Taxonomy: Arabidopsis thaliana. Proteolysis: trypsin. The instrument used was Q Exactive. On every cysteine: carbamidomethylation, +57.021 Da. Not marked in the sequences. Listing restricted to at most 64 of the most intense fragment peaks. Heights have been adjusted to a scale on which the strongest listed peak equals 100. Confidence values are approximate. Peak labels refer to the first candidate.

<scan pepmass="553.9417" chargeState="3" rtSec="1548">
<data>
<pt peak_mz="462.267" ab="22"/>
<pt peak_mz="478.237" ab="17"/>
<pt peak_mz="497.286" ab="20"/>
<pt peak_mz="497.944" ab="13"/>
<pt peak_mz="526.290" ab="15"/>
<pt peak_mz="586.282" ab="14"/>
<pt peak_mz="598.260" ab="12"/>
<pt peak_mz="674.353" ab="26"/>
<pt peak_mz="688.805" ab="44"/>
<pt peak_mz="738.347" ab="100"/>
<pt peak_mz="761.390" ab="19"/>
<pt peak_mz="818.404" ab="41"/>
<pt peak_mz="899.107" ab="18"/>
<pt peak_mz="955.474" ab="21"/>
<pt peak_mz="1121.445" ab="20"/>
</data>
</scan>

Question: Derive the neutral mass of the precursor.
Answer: Neutral mass = 3 × (m/z − 1.00728) = 1658.803 Da.

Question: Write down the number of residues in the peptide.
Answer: A total of 15 residues.

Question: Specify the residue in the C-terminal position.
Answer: Arginine, symbol R.

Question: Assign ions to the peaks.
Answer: y4 at 462.267 | y9^2 at 478.237 | y11-H2O^2 at 598.260 | y6 at 674.353 | y12^2 at 688.805 | y13^2 at 738.347 | y7 at 761.390 | y8 at 818.404 | y9 at 955.474

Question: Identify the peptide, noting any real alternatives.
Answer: AIVYEEHGSPDSVTR [confident]

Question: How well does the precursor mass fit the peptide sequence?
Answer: Error in ppm: +8.0 (calculated m/z 553.9373).

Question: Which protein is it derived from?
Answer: Enoyl-[acyl-carrier-protein] reductase, mitochondrial (At3g45770, Q8LCU7), residues 47 to 61 (not unique: other genes encoding it, 1).